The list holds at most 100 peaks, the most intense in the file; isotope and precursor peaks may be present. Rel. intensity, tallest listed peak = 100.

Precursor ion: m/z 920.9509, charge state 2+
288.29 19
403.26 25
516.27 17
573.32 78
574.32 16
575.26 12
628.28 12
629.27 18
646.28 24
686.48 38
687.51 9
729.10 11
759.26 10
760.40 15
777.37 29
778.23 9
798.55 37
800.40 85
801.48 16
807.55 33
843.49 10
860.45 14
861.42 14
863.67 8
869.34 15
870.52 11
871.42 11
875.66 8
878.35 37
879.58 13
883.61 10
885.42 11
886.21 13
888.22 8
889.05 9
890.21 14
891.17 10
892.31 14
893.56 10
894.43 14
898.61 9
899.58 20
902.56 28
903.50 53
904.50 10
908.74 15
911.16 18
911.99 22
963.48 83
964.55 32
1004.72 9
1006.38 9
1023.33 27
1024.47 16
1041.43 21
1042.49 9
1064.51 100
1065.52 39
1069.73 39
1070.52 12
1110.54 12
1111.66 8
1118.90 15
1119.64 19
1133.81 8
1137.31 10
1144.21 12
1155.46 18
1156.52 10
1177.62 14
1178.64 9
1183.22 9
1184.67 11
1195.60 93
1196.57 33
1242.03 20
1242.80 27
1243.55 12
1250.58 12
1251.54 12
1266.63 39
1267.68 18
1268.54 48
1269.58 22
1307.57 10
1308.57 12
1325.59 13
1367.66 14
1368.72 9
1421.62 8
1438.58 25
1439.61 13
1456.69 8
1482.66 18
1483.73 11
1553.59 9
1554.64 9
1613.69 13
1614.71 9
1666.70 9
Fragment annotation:
288.29: y2
403.26: y3
516.27: y4
573.32: y5
574.32: y5+i
575.26: b5
628.28: b6-H2O
629.27: b6-NH3
646.28: b6
686.48: y6
687.51: y6+i
759.26: b7-H2O
777.37: b7
778.23: b7+i
798.55: y14-H2O(2+)
800.40: y7
801.48: y7+i
807.55: y14(2+)
861.42: b8-NH3
878.35: b8
911.99: prec-H2O(2+)
963.48: y8
964.55: y8+i
1023.33: b9-H2O
1024.47: b9-H2O+i
1041.43: b9
1042.49: b9+i
1064.51: y9
1065.52: y9+i
1155.46: b10
1156.52: b10+i
1177.62: y10-H2O
1178.64: y10-H2O+i
1195.60: y10
1196.57: y10+i
1250.58: b11-H2O
1251.54: b11-NH3
1266.63: y11
1267.68: y11+i
1268.54: b11
1269.58: b11+i
1307.57: b12-H2O
1308.57: b12-NH3
1325.59: b12
1367.66: y12
1368.72: y12+i
1421.62: b13-NH3
1438.58: b13
1439.61: b13+i
1482.66: y13
1483.73: y13+i
1553.59: b14
1554.64: b14+i
1613.69: y14
1614.71: y14+i
1666.70: b15
Possible sequences: {"NIMDTAMTYNLGLDLR": 0.99}
Chemical formula: C78H129N21O26S2; Theoretical neutral mass: 1839.8859 Da; Share of listed intensity explained: 69%; Cleavages seen: 14 of 15

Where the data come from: The sample derives from Magallana gigas. The digesting enzyme was trypsin. Fragment m/z values are accurate only to about 0.5.